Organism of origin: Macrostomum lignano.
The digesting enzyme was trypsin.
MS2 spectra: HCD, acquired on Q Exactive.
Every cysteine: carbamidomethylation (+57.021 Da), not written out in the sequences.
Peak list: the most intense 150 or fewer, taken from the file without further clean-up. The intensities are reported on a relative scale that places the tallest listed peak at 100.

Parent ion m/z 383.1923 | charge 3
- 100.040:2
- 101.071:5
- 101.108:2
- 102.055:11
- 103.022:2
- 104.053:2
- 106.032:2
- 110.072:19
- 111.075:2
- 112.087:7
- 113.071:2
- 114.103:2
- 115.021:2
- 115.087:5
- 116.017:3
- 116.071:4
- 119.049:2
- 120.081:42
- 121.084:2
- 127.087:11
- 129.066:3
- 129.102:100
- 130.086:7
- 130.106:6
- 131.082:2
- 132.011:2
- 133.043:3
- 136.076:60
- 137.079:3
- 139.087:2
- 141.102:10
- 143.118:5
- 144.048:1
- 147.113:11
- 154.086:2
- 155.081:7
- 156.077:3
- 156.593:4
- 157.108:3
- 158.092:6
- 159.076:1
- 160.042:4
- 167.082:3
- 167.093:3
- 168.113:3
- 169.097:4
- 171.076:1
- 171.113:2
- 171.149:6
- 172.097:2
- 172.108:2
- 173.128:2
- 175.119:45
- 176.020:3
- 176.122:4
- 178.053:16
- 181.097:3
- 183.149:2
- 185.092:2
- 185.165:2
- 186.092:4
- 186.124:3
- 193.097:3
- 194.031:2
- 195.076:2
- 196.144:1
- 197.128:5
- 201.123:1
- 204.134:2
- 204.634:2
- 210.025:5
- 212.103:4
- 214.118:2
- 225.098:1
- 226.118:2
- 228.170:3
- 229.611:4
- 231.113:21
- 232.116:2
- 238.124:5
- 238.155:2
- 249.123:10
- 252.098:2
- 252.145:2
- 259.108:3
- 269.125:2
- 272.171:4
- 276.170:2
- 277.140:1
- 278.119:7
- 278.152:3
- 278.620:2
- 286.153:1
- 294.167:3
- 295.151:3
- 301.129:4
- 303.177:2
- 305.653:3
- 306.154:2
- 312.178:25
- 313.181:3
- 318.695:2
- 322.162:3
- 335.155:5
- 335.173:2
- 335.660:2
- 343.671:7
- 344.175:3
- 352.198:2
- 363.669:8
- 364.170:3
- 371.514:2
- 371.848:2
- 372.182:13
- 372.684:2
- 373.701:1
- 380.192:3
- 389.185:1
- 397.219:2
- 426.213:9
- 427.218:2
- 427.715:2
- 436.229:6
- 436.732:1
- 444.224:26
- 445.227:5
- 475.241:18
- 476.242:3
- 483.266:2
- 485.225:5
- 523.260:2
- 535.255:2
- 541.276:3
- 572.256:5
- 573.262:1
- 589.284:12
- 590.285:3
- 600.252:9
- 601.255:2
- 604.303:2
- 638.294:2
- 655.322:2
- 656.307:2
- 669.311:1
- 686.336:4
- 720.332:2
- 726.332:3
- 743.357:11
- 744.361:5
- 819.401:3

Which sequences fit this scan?
EFKGPNYHR
Estimated confidence: 0.99

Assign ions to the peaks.
101.108 is imm(K) | 102.055 is a1 | 110.072 is imm(H) | 111.075 is imm(H) M+1 | 112.087 is imm(R-17) | 120.081 is imm(F) | 121.084 is imm(F) M+1 | 127.087 is int. GP-28 | 136.076 is imm(Y) | 137.079 is imm(Y) M+1 | 155.081 is int. GP | 156.593 is y2^2 | 157.108 is y1-18 | 158.092 is y1-17 | 175.119 is y1 | 176.122 is y1 M+1 | 186.124 is int. KG | 212.103 is int. PN | 229.611 is y3-17^2 | 238.124 is y3^2 | 249.123 is a2 | 259.108 is b2-18 | 269.125 is int. GPN | 276.170 is int. FK | 294.167 is y2-18 | 301.129 is int. YH | 312.178 is y2 | 313.181 is y2 M+1 | 335.155 is y5-17^2 | 335.660 is y5-17^2 M+1 | 343.671 is y5^2 | 344.175 is y5^2 M+1 | 363.669 is y6-17^2 | 364.170 is y6-17^2 M+1 | 372.182 is y6^2 | 372.684 is y6^2 M+1 | 397.219 is int. KGPN | 427.715 is y7-17^2 | 436.229 is y7^2 | 436.732 is y7^2 M+1 | 444.224 is b4-18 | 445.227 is b4-18 M+1 | 475.241 is y3 | 476.242 is y3 M+1 | 541.276 is b5-18 | 572.256 is y4-17 | 573.262 is y4-17 M+1 | 589.284 is y4 | 590.285 is y4 M+1 | 655.322 is b6-18 | 656.307 is b6-17 | 669.311 is y5-17 | 686.336 is y5 | 726.332 is y6-17 | 743.357 is y6 | 744.361 is y6 M+1

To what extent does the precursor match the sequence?
m/z (calc) = 383.1930; error = -1.7 ppm.

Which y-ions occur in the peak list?
y1, y2, y3, y4, y5, y6 and y7.

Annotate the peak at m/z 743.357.
The signal at m/z 743.357 corresponds to y6, namely the last 6 residues (GPNYHR), charge 1+.

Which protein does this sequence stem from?
VWFD domain-containing protein (BOX15_Mlig008746g5, A0A267G4B8), residues 1668 to 1676 (shared; other genes: 1).